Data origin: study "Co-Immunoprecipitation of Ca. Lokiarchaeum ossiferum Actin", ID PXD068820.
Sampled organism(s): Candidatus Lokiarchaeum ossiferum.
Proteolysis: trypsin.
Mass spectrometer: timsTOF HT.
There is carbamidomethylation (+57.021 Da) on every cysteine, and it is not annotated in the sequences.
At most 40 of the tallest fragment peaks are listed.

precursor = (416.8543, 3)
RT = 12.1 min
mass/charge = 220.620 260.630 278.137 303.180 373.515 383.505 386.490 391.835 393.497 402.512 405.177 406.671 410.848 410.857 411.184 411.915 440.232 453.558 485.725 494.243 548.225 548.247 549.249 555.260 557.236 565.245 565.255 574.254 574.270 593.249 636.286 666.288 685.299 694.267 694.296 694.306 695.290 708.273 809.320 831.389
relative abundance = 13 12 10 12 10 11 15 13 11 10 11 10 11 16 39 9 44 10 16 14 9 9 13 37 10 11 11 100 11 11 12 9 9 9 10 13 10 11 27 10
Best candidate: TCRFEDHQR 99%
Modifications: only the fixed ones | Molecular formula: C50H77N19O17S | Bond coverage: 7 of 8 | From protein: MobA-like NTP transferase domain-containing protein (NEF87_004220, A0ABY6HWM5) | Observed mass: 1247.541 Da
Ions assigned: {"574.254": "y8²⁺", "440.232": "y3", "411.184": "precursor-NH3³⁺", "555.260": "y4", "809.320": "b6", "410.857": "precursor-H2O³⁺", "485.725": "y7-NH3²⁺", "494.243": "y7²⁺", "220.620": "y3²⁺", "303.180": "y2", "565.255": "b4", "593.249": "int(CRFE)", "831.389": "y6", "278.137": "y4²⁺", "694.296": "b5", "548.225": "b4-NH3", "548.247": "int(RFED)", "666.288": "y5-H2O"}